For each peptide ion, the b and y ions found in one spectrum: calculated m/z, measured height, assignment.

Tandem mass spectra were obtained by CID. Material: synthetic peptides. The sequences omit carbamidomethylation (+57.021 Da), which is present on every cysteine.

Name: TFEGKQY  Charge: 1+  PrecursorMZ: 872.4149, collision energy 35
249.123	20	b_2
310.140	20	y_2
378.166	80	b_3
435.187	90	b_4
438.235	30	y_3
495.256	110	y_4
563.282	340	b_5
624.299	110	y_5
691.341	999	b_6
771.367	20	y_6

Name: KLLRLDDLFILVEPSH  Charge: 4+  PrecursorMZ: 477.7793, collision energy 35
156.077	30	y_1
235.106	20	y_4^2+
243.109	20	y_2
284.640	110	y_5^2+
340.162	200	y_3
341.182	170	y_6^2+
397.724	20	y_7^2+
409.920	60	b_10^3+
427.758	40	b_7^2+
447.615	370	b_11^3+
469.204	280	y_4
480.638	30	b_12^3+
523.652	110	b_13^3+
527.800	40	y_9^2+
556.310	20	y_14^3+
557.835	170	b_9^2+
568.273	310	y_5
594.005	10	y_15^3+
614.377	999	b_10^2+
670.919	839	b_11^2+
681.357	80	y_6
720.453	150	b_12^2+

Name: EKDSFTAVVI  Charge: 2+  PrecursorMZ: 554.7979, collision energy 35
231.170	190	y_2
330.239	30	y_3
401.276	20	y_4
439.716	330	b_8^2+
460.204	30	b_4
489.251	999	b_9^2+
490.277	300	y_9^2+
502.324	50	y_5
607.272	30	b_5
649.392	10	y_6
708.320	30	b_6
779.357	50	b_7
878.425	440	b_8
977.494	220	b_9

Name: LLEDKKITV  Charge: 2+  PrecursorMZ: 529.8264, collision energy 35
219.134	210	y_2
227.175	430	b_2
294.708	10	y_5^2+
332.218	30	y_3
352.221	10	y_6^2+
356.218	50	b_3
416.742	310	y_7^2+
420.763	50	b_7^2+
460.313	110	y_4
471.245	529	b_4
473.284	659	y_8^2+
588.408	380	y_5
599.340	60	b_5
703.435	420	y_6
727.435	160	b_6
832.477	999	y_7
840.519	470	b_7
941.567	40	b_8
945.562	40	y_8

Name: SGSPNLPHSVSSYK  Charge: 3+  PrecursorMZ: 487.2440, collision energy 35
232.093	118	b_3
404.203	29	y_7^2+
439.212	411	b_9^2+
452.730	88	y_8^2+
509.272	353	y_9^2+
566.293	59	y_10^2+
614.820	999	y_11^2+
658.336	411	y_12^2+
686.846	59	y_13^2+

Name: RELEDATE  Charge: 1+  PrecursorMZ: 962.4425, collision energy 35
286.151	10	b_2
399.235	20	b_3
528.278	130	b_4
643.305	999	b_5
714.342	30	b_6
815.389	80	b_7

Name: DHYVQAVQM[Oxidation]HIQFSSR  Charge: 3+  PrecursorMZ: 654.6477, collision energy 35
253.093	250	b_2
349.183	30	y_3
416.156	280	b_3
437.730	60	y_7^2+
496.251	60	y_4
511.248	30	y_8^2+
515.225	110	b_4
575.277	50	y_9^2+
613.275	30	b_10^2+
624.310	240	y_5
643.283	370	b_5
660.330	30	y_11^2+
669.817	50	b_11^2+
714.321	50	b_6
724.359	200	y_12^2+
733.846	30	b_12^2+
737.394	70	y_6
773.893	609	y_13^2+
807.380	20	b_13^2+
813.389	70	b_7
850.896	30	b_14^2+
855.425	999	y_14^2+
874.453	50	y_7
923.954	10	y_15^2+
941.448	20	b_8
1021.488	20	y_8
1149.547	30	y_9